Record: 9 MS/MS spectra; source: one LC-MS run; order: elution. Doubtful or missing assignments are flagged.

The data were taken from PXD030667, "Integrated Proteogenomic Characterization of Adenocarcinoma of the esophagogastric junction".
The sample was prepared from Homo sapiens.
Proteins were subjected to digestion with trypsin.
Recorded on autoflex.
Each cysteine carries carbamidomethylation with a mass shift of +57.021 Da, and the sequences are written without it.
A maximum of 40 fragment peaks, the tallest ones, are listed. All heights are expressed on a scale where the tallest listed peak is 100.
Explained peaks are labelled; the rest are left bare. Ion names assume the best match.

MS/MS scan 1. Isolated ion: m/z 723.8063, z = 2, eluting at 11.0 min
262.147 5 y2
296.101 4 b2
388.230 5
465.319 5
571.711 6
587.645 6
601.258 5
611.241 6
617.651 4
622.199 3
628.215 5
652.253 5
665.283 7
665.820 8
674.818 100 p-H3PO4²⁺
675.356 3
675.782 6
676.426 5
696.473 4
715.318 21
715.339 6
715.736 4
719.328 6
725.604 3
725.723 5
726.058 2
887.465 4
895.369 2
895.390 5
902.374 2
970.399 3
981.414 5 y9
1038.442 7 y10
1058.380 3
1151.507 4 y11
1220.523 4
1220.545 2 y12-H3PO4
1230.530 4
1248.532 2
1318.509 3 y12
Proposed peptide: KS(+79.97)LGSTEGESESR
Assignment confidence: 0.65
Other contenders: n/a

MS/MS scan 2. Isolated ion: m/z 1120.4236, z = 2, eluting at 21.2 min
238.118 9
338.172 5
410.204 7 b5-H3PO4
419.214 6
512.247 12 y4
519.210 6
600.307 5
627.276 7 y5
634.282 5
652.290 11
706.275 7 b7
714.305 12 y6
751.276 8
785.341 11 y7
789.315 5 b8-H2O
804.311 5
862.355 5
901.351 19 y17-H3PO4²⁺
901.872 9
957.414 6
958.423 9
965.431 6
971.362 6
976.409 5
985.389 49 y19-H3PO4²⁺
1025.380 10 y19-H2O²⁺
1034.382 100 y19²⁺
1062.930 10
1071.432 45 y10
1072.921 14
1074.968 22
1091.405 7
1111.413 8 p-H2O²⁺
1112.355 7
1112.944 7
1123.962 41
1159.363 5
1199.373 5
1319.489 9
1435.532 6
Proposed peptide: TAPAS(+79.97)PTTDSCDGNASDSSYR
Assignment confidence: 0.75
Other contenders: TAPASPTT(+79.97)DSCDGNASDSSYR (confidence 0.05)
The doubt is over which residue is modified.

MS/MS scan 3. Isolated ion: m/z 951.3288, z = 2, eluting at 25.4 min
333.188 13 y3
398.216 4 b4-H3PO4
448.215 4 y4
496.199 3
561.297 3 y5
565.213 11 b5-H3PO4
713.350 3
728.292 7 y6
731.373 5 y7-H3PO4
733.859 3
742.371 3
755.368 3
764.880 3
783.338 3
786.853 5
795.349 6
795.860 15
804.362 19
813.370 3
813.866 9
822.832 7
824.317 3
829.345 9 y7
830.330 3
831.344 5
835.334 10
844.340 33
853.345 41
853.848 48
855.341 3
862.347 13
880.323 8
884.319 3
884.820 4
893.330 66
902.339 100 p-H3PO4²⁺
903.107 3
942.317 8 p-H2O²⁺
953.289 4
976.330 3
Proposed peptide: S(+79.97)RTAS(+79.97)GSS(+79.97)VTS(+79.97)LDGTR
Assignment confidence: 0.20
Other contenders: S(+79.97)RTAS(+79.97)GS(+79.97)SVTS(+79.97)LDGTR (confidence 0.20); SRT(+79.97)AS(+79.97)GSS(+79.97)VTS(+79.97)LDGTR (confidence 0.05); SRT(+79.97)AS(+79.97)GS(+79.97)SVTS(+79.97)LDGTR (confidence 0.05)
The doubt is over which residue is modified.

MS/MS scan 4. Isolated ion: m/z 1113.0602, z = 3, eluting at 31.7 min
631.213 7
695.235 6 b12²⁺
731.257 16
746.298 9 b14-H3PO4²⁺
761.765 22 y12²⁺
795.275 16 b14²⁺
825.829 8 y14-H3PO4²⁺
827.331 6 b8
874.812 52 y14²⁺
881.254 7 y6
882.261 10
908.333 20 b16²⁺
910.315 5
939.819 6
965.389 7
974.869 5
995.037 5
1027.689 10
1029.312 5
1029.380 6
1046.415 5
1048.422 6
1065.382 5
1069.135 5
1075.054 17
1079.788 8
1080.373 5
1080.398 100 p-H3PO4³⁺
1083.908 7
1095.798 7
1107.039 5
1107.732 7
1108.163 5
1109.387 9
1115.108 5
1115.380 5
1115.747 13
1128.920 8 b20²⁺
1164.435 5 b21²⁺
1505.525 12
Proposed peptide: CPAPGDTQHS(+79.97)EEAEPEPSQEAES(+79.97)GS(+79.97)WER
Assignment confidence: 0.70
Other contenders: CPAPGDT(+79.97)QHSEEAEPEPSQEAES(+79.97)GS(+79.97)WER (confidence 0.10)
The doubt is over which residue is modified.

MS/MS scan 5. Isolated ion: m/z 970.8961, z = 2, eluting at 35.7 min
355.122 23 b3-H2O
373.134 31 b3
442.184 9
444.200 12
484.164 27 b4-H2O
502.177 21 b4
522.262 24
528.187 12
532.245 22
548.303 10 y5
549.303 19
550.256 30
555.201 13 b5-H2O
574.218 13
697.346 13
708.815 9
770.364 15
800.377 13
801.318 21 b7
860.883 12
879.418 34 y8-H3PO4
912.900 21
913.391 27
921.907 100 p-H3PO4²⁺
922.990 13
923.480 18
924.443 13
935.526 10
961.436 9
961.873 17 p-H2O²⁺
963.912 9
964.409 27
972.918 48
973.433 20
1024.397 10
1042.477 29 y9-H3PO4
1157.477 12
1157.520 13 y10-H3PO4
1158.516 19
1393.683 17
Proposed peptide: EDQEALDYFS(+79.97)DKESGK
Assignment confidence: 0.85
Other contenders: n/a

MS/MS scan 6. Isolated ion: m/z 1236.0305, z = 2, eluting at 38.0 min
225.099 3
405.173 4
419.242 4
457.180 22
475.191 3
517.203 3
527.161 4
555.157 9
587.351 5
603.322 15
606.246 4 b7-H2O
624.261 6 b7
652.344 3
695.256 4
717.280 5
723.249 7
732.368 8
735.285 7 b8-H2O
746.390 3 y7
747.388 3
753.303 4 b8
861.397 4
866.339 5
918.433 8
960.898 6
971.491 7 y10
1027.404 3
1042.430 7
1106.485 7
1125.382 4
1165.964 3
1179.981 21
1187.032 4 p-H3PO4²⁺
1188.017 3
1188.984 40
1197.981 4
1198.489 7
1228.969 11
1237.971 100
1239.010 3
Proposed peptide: SSSSFGAEPSAPGGGGS(+79.97)PGACPALGTK
Assignment confidence: 0.55
Other contenders: n/a

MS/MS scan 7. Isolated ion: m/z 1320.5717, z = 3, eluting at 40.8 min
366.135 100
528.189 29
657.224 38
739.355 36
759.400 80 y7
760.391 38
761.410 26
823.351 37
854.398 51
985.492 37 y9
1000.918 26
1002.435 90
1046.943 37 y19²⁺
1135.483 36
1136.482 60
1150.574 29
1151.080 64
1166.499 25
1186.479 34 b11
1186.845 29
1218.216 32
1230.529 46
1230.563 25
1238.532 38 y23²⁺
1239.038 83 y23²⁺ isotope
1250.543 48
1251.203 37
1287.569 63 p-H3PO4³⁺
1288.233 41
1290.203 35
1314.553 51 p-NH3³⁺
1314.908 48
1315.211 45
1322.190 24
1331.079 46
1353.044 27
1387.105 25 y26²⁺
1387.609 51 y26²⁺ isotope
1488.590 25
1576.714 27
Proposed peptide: CHESQGELSSAPEAPGTQEGPTCDGT(+79.97)PLPEPGTSELR isolated at M+1
Assignment confidence: 0.50
Other contenders: n/a

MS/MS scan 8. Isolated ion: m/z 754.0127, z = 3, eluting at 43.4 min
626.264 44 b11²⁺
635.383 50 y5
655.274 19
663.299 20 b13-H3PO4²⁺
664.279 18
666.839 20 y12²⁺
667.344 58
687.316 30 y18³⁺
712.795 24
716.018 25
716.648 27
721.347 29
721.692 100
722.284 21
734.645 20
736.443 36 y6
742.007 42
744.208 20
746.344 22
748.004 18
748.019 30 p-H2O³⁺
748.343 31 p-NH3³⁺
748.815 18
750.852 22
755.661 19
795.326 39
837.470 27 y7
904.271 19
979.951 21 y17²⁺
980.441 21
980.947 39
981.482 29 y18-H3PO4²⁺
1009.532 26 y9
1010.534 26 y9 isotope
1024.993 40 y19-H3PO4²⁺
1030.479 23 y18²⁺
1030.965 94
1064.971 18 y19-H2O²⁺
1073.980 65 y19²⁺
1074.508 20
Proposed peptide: ISTSESRS(+79.97)PPEGDTTLFLSR
Assignment confidence: 0.65
Other contenders: ISTSES(+79.97)RSPPEGDTTLFLSR (confidence 0.15); ISTS(+79.97)ESRSPPEGDTTLFLSR (confidence 0.10)
The doubt is over which residue is modified.

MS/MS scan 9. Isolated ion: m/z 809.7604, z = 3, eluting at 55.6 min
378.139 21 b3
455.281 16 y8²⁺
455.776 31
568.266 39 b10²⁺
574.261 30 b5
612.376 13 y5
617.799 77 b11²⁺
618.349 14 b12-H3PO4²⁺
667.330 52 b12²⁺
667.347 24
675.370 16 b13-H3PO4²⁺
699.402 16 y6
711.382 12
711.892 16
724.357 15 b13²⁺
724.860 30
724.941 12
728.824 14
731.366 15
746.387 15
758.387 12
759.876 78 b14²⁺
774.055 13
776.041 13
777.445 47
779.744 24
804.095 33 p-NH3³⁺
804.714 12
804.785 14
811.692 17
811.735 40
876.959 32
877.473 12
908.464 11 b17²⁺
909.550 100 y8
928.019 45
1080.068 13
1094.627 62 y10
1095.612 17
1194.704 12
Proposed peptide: PLS(+79.97)PVPHVNNVVNAPLSINIPR
Assignment confidence: 0.90
Other contenders: n/a